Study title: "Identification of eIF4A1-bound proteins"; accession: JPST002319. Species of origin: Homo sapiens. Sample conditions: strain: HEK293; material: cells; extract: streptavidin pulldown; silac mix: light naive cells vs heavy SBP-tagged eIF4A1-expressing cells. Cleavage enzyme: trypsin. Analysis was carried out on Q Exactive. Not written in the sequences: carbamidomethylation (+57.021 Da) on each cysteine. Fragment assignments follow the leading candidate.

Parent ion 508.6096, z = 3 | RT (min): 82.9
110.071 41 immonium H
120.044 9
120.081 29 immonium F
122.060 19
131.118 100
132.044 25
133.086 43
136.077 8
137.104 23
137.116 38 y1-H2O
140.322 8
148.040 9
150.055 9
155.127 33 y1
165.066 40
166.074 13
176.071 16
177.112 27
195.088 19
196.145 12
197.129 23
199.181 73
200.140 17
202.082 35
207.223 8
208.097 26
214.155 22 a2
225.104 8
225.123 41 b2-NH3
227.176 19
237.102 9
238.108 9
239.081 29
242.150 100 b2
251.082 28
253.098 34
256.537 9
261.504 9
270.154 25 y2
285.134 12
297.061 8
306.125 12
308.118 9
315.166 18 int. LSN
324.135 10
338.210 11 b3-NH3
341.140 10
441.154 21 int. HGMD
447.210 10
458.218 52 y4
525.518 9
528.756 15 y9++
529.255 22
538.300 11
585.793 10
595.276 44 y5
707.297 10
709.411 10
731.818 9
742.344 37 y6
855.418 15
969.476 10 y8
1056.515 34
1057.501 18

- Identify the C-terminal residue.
  Lysine, written K.

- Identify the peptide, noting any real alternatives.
  1. LQLLSNLFHGMDK[+8.0142]: 99%